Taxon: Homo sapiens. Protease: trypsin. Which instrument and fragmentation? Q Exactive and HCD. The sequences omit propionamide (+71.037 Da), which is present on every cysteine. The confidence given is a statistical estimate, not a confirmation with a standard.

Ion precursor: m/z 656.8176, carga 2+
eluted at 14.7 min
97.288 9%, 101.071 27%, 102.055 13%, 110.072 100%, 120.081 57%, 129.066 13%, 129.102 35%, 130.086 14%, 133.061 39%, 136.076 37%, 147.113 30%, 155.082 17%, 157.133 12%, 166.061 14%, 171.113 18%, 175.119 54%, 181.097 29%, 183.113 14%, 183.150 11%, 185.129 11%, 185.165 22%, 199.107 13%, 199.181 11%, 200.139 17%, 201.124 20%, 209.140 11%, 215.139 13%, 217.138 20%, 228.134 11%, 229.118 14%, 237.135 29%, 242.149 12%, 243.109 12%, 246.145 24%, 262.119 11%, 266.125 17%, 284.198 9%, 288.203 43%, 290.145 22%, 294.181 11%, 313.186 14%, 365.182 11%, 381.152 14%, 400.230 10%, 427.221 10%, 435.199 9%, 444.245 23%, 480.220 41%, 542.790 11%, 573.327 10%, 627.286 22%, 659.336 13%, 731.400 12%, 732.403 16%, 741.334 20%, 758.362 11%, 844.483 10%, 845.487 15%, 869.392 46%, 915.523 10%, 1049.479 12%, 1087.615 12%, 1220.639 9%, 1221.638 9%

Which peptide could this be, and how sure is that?
1. HQDVFNQPTLN [confident, 99%]

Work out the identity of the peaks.
y1 = 133.061; y2 = 246.145; y4 = 444.245; b2 = 266.125; b3 = 381.152; b4 = 480.220; b5 = 627.286; b6 = 741.334; b7 = 869.392; b7++ = 435.199; y2-H2O = 228.134; y2-NH3 = 229.118; y4-NH3 = 427.221; b9-H2O = 1049.479; imm Q = 101.071; imm H = 110.072; imm F = 120.081

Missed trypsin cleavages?
It has none.

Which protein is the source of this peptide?
Fumarylacetoacetase (FAH, P16930), residues 58 to 68.

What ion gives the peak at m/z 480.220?
m/z 480.220 is b4: the first 4 residues (HQDV), charge 1+.

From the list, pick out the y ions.
y1, y2 and y4.